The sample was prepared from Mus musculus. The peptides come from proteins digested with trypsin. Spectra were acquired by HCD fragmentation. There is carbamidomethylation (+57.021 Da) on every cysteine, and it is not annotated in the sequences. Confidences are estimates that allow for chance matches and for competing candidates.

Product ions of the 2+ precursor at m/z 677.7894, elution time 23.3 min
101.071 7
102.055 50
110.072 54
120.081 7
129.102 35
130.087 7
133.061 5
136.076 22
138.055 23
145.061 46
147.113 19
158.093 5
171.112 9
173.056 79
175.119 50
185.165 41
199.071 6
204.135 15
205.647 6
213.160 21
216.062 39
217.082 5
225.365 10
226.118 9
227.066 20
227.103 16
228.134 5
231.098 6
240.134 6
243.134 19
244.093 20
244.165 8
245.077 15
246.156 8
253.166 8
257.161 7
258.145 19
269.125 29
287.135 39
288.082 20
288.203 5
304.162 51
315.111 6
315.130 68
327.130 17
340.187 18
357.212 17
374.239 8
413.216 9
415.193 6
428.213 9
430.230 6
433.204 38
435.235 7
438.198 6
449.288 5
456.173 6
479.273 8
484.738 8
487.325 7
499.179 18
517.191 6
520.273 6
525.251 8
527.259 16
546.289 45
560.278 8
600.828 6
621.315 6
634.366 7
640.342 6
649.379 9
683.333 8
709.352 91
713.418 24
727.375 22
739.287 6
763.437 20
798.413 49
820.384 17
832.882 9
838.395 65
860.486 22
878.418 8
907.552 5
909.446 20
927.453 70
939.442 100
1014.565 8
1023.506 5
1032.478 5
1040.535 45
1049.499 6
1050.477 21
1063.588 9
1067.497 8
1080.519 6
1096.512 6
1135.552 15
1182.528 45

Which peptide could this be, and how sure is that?
1. [Carbamyl]-EDQTEYLEER (prob. 0.90)

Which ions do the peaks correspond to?
101.071: immonium Q, 102.055: immonium E, 136.076: immonium Y, 145.061: a1+, 158.093: y1-NH3+, 173.056: b1+, 175.119: y1+, 287.135: y2-NH3+, 288.082: b2+, 304.162: y2+, 415.193: y3-H2O+, 433.204: y3+, 499.179: b4-H2O+, 517.191: b4+, 525.251: y8-H2O++, 546.289: y4+, 709.352: y5+, 820.384: y6-H2O+, 838.395: y6+, 939.442: y7+, 1049.499: y8-H2O+, 1050.477: y8-NH3+, 1067.497: y8+, 1182.528: y9+

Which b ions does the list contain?
b1, b2 and b4.